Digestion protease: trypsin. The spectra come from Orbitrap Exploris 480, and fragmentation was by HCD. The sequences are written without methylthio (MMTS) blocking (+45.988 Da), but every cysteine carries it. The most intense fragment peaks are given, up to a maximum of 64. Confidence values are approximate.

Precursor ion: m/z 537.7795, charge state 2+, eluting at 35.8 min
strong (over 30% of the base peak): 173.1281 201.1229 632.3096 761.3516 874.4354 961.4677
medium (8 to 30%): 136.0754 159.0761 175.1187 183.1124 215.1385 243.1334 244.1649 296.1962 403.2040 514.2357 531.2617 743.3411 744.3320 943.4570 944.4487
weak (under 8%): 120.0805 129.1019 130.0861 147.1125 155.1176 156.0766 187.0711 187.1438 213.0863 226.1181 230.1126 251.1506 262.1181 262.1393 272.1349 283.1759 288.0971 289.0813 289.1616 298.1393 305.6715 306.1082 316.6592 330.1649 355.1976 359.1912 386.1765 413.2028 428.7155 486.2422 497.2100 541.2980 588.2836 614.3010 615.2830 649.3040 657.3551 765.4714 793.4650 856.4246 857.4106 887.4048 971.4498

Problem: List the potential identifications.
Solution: ISLETQNNR - very strong

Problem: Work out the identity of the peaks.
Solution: {"a2+": 173.1281, "y1+": 175.1187, "b2-H2O+": 183.1124, "b2+": 201.1229, "int. LE-CO": 215.1385, "int. TQ": 230.1126, "int. LE": 243.1334, "y2-NH3+": 272.1349, "y2+": 289.1616, "b3-H2O+": 296.1962, "y5++": 316.6592, "int. SLE": 330.1649, "y3-NH3+": 386.1765, "y3+": 403.2040, "y7-H2O++": 428.7155, "y4-NH3+": 514.2357, "y4+": 531.2617, "y5-H2O+": 614.3010, "y5-NH3+": 615.2830, "y5+": 632.3096, "y6-H2O+": 743.3411, "y6-NH3+": 744.3320, "y6+": 761.3516, "y7-H2O+": 856.4246, "y7-NH3+": 857.4106, "y7+": 874.4354, "y8-H2O+": 943.4570, "y8-NH3+": 944.4487, "y8+": 961.4677}

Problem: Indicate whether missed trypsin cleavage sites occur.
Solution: Missed cleavages: none.

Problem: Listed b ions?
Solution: b2.